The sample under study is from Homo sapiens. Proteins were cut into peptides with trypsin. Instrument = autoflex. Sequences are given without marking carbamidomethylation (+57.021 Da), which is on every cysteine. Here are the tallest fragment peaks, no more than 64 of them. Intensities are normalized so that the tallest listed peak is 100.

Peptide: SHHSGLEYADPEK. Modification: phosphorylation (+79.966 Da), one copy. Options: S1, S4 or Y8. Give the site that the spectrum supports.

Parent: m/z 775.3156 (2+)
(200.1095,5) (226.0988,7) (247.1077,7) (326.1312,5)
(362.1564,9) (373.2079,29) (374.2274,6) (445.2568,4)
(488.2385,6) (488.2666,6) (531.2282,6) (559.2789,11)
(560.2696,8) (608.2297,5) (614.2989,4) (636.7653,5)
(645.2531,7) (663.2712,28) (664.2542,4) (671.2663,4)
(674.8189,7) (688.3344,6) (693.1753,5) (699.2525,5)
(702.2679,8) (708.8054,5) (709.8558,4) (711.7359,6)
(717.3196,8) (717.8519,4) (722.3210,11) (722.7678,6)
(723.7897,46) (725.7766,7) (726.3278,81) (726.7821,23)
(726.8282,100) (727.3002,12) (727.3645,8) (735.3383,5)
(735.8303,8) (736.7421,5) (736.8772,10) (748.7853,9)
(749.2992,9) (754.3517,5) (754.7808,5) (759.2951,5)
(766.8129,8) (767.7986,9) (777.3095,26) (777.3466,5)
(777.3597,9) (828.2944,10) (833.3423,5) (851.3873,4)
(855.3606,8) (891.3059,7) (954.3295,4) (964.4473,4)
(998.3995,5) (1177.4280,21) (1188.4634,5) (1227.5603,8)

Placement on S4 fits b3 at 362.1564, y11²⁺ at 663.2712 and y10 at 1188.4634; placement on S1 does not. Agreement with b6 at 699.2525, b7 at 828.2944 and y7 at 851.3873 is found for S4 but not for Y8. site: S4 | peptide: SHHS(+79.97)GLEYADPEK.

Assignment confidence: 0.98
Labelled peaks: b3 at 362.1564 | y3 at 373.2079 | y4 at 488.2385 | y5 at 559.2789 | y11²⁺ at 663.2712 | a6 at 671.2663 | b6 at 699.2525 | b12²⁺ at 702.2679 | precursor-H3PO4²⁺ at 726.3278 | precursor-H3PO4²⁺ M+1 at 726.8282 | precursor-NH3²⁺ at 766.8129 | b7 at 828.2944 | y7 at 851.3873 | y8 at 964.4473 | b10 at 1177.4280 | y10 at 1188.4634 | y11-H3PO4 at 1227.5603